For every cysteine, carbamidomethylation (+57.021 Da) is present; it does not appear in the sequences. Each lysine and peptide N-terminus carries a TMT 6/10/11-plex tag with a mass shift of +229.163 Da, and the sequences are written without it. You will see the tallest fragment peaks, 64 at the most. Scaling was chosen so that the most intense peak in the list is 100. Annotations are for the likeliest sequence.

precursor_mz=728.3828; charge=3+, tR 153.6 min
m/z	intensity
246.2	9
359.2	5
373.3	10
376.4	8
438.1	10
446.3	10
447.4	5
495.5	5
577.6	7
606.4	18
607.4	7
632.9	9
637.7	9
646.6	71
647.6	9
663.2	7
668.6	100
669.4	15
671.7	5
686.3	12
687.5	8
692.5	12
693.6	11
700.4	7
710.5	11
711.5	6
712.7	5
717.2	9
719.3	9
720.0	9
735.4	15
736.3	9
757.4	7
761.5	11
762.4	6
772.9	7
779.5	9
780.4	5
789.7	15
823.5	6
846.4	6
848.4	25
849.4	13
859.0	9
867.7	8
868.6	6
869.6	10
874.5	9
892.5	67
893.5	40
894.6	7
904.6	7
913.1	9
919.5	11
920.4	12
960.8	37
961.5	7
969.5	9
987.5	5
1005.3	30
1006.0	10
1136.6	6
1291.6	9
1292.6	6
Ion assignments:
246.2,y2
359.2,y3
446.3,y4
606.4,y5
607.4,y5 M+1
632.9,b9^2
646.6,y11^2
668.6,b10^2
692.5,b4
735.4,y6
736.3,y6 M+1
761.5,b5-18
762.4,b5-18 M+1
779.5,b5
789.7,b12^2
848.4,y7
849.4,y7 M+1
867.7,y15-18^2
869.6,b13^2
874.5,b6-18
892.5,b6
893.5,b6 M+1
913.1,b14^2
919.5,y8
960.8,b15-18^2
969.5,b15^2
1005.3,b16^2
1136.6,b8
1291.6,y11
1292.6,y11 M+1
Best hit: SDFLSLPFQAIECSLAR (0.99)
Calculated monoisotopic mass: 2182.1295 Da; Precursor error: -1.4 ppm; Intensity explained: 69%; Backbone bonds with an ion: 12 of 16; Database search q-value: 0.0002; Source protein: Tudor and KH domain-containing protein (TDRKH, Q9Y2W6); Species: Homo sapiens; Observed mass: 2182.127 Da; Residues whose order the peaks leave open: S1-L4, P7-F8

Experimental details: This sample is of Homo sapiens origin. Protein digestion was performed with trypsin. Mass spectrometer: Orbitrap Fusion Lumos. Fragmentation method: CID. Fragment masses are of low resolution, good to about 0.5 m/z.